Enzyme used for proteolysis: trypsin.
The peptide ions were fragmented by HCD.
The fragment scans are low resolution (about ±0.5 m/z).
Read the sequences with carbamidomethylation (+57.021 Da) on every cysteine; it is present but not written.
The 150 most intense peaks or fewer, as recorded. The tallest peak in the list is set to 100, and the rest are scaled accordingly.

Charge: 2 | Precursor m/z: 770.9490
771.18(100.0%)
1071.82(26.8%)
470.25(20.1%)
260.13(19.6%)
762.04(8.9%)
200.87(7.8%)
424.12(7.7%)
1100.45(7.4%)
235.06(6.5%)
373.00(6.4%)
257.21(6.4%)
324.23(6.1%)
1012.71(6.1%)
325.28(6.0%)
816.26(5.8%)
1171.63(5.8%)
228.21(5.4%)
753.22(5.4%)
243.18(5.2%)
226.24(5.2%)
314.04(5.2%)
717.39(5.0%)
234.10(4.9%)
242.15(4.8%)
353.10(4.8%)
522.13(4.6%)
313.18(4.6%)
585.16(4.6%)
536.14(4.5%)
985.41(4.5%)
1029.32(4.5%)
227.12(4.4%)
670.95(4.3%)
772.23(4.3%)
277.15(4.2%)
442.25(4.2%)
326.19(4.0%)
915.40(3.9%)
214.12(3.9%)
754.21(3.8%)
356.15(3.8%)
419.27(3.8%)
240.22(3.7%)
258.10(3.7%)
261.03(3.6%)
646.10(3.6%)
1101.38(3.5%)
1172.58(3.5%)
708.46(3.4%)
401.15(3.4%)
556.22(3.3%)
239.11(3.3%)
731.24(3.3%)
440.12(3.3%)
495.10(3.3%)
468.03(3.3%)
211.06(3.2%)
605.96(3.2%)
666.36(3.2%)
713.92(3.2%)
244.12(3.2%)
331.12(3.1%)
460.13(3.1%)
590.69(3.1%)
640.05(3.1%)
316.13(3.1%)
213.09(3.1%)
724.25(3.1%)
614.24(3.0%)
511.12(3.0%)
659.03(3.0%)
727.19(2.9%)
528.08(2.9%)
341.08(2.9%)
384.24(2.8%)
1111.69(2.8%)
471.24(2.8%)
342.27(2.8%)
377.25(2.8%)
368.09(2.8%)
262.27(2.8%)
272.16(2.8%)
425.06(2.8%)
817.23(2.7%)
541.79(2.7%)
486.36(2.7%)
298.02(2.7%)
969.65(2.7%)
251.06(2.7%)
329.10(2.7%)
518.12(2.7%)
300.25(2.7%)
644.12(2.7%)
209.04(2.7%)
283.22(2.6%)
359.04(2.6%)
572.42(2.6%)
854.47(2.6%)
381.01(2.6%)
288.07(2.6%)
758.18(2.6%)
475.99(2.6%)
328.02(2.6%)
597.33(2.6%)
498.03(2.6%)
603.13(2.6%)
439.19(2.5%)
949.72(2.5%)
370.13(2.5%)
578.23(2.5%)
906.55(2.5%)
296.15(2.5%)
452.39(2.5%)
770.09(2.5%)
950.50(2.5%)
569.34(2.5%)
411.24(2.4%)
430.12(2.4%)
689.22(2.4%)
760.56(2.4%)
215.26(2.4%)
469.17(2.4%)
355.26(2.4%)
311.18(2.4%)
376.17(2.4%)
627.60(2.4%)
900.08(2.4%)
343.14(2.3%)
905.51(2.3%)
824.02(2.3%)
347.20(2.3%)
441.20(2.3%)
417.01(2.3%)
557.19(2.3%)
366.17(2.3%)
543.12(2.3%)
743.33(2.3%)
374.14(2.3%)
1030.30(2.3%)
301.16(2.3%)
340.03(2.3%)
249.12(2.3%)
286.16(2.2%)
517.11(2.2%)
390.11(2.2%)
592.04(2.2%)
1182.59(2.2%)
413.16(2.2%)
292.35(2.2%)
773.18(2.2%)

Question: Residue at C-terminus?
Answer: K, that is, lysine.

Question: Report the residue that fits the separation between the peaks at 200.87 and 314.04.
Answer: The difference is 113.17, which corresponds to leucine or isoleucine (L/I), residue mass 113.08.

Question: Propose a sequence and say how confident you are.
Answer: SIINQMLRDPILK (99%)

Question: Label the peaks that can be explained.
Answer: 260.13 [y2] | 470.25 [y4] | 585.16 [y5] | 854.47 [y7] | 985.41 [y8] | 200.87 [b2] | 314.04 [b3] | 556.22 [b5] | 296.15 [b3-H2O] | 286.16 [a3] | 762.04 [parent-H2O²⁺] | 471.24 [y4+i]

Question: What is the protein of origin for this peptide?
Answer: Glutamyl-tRNA reductase (hemA, P16618), residues 384 to 396.

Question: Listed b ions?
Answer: b2, b3 and b5.

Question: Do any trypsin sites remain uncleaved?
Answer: 1 left uncut: after R8.